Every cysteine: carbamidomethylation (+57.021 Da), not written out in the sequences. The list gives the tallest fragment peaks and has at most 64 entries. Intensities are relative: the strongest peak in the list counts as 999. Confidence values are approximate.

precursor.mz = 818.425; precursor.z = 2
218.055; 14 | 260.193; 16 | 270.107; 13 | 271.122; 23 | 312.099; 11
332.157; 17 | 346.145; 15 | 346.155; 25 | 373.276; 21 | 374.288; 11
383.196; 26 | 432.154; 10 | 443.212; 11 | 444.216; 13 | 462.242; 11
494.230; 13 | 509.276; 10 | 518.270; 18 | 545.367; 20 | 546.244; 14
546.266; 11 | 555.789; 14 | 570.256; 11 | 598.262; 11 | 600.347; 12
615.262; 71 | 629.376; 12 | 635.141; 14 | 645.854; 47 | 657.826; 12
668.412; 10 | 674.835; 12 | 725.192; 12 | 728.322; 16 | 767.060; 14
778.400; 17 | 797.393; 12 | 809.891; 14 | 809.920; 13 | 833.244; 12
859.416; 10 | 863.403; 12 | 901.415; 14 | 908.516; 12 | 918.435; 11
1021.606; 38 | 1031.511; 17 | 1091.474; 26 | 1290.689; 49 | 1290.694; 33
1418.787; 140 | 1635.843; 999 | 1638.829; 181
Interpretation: GCKPGDLYAEATLLK
ID confidence: 0.99
Mods: only the fixed ones | Elemental formula: C72H118N18O23S | Calculated monoisotopic mass: 1634.8338 Da | Backbone bonds with an ion: 8 of 14 | Protein's organism: Caulobacter vibrioides | Observed mass: 1634.835 Da | Residues the ladder does not order: G1-C2, G5-D6, Y8-E10, A11-T12, L14-K15
Fragment matches:
y2: 260.193
y3: 373.276
y5: 545.367
y8: 908.516
y9: 1021.606
y12: 1290.694
y12 2+: 645.854
y13: 1418.787
b2: 218.055
b3: 346.155
b4: 443.212
b6: 615.262
b10: 1091.474
b10 2+: 546.244
parent-NH3 2+: 809.920
parent: 1635.843
int. PGD: 270.107
int. PGDL: 383.196

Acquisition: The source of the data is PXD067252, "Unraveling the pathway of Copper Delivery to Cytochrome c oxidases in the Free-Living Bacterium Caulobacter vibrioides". The sample material stems from Caulobacter vibrioides NA1000. The proteins were cleaved with trypsin. Instrument = timsTOF Pro.